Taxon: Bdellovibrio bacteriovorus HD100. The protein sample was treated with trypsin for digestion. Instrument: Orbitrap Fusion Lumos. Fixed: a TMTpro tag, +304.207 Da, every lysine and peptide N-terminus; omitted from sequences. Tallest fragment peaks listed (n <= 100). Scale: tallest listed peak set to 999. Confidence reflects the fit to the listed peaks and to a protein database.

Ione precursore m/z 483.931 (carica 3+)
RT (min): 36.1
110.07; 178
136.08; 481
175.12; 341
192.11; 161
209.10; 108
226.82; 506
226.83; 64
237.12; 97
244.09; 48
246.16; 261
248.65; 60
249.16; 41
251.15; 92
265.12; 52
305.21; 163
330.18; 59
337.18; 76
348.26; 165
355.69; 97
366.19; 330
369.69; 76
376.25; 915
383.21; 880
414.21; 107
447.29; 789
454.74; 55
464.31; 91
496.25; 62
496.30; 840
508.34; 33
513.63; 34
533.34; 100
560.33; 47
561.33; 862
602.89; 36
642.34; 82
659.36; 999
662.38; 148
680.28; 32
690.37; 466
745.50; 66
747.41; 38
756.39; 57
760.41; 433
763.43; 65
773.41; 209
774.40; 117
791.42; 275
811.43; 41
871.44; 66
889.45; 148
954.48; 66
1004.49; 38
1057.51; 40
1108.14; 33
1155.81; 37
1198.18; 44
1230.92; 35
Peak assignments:
- y(1) +R, 175.12
- y(2) +A, 246.16
- y(3) +H, 383.21
- y(3)(2+), 192.11
- y(4) +I, 496.30
- y(4)(2+), 248.65
- y(5) +Y, 659.36
- y(5)(2+), 330.18
- y(6) +T, 760.41
- y(7) +E, 889.45
- b(1) +A, 376.25
- b(2) +A, 447.29
- b(3) +N, 561.33
- b(4) +E, 690.37
- b(5) +T, 791.42
- b(6) +Y, 954.48
- y(3)-NH3, 366.19
- y(5)-NH3, 642.34
- y(7)-H2O, 871.44
- y(9)-NH3, 1057.51
- b(5)-H2O, 773.41
- b(5)-NH3, 774.40
- a(1), 348.26
- a(3), 533.34
- a(4), 662.38
- a(5), 763.43
- internal HA, 209.10
- internal TY-CO, 237.12
- internal NE, 244.09
- internal IH, 251.15
- internal TY, 265.12
- internal YIH, 414.21
- immonium H, 110.07
- immonium Y, 136.08
- tag ion, 305.21
Leading candidate: AANETYIHAR [99%]
Modified residues: only the fixed ones; Matched intensity: 86%; Backbone bonds with an ion: 9 of 9; Residues the ladder does not order: none